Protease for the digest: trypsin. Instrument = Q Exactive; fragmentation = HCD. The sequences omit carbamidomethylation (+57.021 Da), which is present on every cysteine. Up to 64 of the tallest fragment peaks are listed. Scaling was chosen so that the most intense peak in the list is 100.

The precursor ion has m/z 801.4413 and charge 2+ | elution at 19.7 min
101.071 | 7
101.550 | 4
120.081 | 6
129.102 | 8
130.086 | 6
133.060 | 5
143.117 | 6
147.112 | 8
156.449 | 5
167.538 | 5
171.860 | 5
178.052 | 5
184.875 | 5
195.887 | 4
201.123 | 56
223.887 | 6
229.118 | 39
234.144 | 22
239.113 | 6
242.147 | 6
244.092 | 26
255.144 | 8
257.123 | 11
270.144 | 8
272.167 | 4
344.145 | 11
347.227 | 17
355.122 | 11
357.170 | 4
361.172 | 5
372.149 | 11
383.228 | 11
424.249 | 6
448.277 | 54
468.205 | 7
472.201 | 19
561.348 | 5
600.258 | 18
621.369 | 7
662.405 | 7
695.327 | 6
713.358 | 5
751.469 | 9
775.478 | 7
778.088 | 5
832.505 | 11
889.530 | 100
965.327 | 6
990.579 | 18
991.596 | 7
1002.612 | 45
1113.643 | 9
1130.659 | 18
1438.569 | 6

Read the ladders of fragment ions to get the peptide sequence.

The precursor has m/z 801.4413 and charge 2+, which gives a neutral mass of 1600.868 Da.

y ladder, starting at 19.018 for water plus a proton, read from the C-terminus:
y1 147.112: +128.094 = K
y2 234.144: +87.032 = S
y3 347.227: +113.083 = L/I
y4 448.277: +101.050 = T
y5 561.348: +113.071 = L/I
y6 662.405: +101.057 = T
y7 775.478: +113.073 = L/I
y8 832.505: +57.027 = G
y9 889.530: +57.025 = G
y10 1002.612: +113.082 = L/I
y11 1130.659: +128.047 = Q
Intact peptide (MH+) less the final y ion: 471.22 = an unassigned stretch

b ions: N-terminus first, starting mass one proton (1.007):
b2 229.118: +228.111 = perhaps D + L/I, or E + V, or M + P (order unknown)
b3 344.145: +115.027 = D
b4 472.201: +128.056 = Q
b5 600.258: +128.057 = Q
b6 713.358: +113.100 = L/I

Result: [gap 228.111]DQQLGGLTLTLSK, incomplete where a mass is shown. Each L may be isoleucine.

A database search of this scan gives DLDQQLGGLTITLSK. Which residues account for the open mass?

DL weighs 228.111, for the gap of 228.111.
Its calculated mass is 1600.867 Da, and the precursor gives 1600.868.

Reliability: 99%
Peak annotations:
  147.112 y1 +K
  234.144 y2 +S
  347.227 y3 +L
  448.277 y4 +T
  561.348 y5 +I
  662.405 y6 +T
  775.478 y7 +L
  832.505 y8 +G
  889.530 y9 +G
  1002.612 y10 +L
  1130.659 y11 +Q
  229.118 b2 +DL
  344.145 b3 +D
  472.201 b4 +Q
  600.258 b5 +Q
  713.358 b6 +L
  129.102 y1-H2O
  130.086 y1-NH3
  1113.643 y11-NH3
  621.369 y12-NH3++
  695.327 b6-H2O
  201.123 a2
  242.147 internal QL
  244.092 internal DQ
  257.123 internal QQ
  372.149 internal DQQ
  101.071 Imm-Q